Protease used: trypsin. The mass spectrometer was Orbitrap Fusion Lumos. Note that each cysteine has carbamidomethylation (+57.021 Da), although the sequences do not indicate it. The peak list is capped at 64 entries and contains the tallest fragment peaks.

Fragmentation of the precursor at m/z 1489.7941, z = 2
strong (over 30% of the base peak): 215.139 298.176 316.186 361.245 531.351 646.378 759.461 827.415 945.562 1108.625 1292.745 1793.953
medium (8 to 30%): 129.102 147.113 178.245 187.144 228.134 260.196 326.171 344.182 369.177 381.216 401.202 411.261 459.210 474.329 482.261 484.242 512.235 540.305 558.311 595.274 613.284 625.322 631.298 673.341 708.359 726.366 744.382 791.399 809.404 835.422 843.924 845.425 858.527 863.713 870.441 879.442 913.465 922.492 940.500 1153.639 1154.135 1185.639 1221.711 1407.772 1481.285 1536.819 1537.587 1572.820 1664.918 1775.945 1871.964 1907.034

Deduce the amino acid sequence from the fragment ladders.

The uncharged mass of the precursor at m/z 1489.7941 (2+) is 2977.574 Da.

y ladder (C-terminus first), start = water + proton (19.018):
y1 147.113: +128.095 = K
y2 260.196: +113.083 = L/I
y3 361.245: +101.049 = T
y4 474.329: +113.084 = L/I
y5 531.351: +57.022 = G
y6 646.378: +115.027 = D
y7 759.461: +113.083 = L/I
y8 858.527: +99.066 = V
y9 945.562: +87.035 = S
y10 1108.625: +163.063 = Y
y11 1221.711: +113.086 = L/I
y12 1292.745: +71.034 = A
y13 1407.772: +115.027 = D
y14 1536.819: +129.047 = E
y15 1664.918: +128.099 = K
y16 1793.953: +129.035 = E
y17 1907.034: +113.081 = L/I
Intact peptide (MH+) less the final y ion: 1071.55 = a stretch that the mass alone does not identify

b ladder from the N-terminus, baseline proton = 1.007:
b2 215.139: +214.132 = a gap that could be L/I + T
b3 316.186: +101.047 = T
b5 558.311: +242.125 = a gap that could be E + L/I, or K + N
b6 673.341: +115.030 = D
b7 744.382: +71.041 = A
b8 845.425: +101.043 = T
b 1185.639: +340.214 = a stretch that the mass alone does not identify

Between the cleavages of b 845.425 and y 1907.034, by the precursor mass: 227.13 = a gap that could be A + R, or L/I + N, or Q + V

That gives (214.132 Da)T(242.125 Da)DAT(227.13 Da)LEKEDALYSVLDGLTLK; these steps do not settle the rest. Read L as L or I.

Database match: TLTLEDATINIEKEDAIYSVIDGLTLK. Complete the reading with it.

214.132: TL, 214.132 by calculation
242.125: LE, 242.127 by calculation
227.13: IN, 227.127 by calculation
Peptide mass: 2977.575 Da (calculated).

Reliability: very strong
Assigned peaks: 129.10 [y1-H2O]; 147.11 [y1]; 187.14 [a2]; 215.14 [b2]; 228.13 [int IN]; 260.20 [y2]; 298.18 [b3-H2O]; 316.19 [b3]; 326.17 [int TLE-H2O]; 344.18 [int TLE]; 361.25 [y3]; 401.20 [int DATI]; 411.26 [b4-H2O]; 459.21 [int TLED]; 474.33 [y4]; 531.35 [y5]; 540.31 [b5-H2O]; 558.31 [b5]; 646.38 [y6]; 673.34 [b6]; 726.37 [b7-H2O]; 744.38 [b7]; 759.46 [y7]; 827.42 [b8-H2O]; 843.92 [b15²⁺]; 845.43 [b8]; 858.53 [y8]; 870.44 [b16-H2O²⁺]; 879.44 [b16²⁺]; 940.50 [b9-H2O]; 945.56 [y9]; 1108.63 [y10]; 1153.64 [y21²⁺]; 1154.14 [y21²⁺ 13C]; 1185.64 [b11]; 1221.71 [y11]; 1292.75 [y12]; 1407.77 [y13]; 1481.29 [precursor-NH3²⁺]; 1536.82 [y14]; 1664.92 [y15]; 1775.95 [y16-H2O]; 1793.95 [y16]; 1907.03 [y17]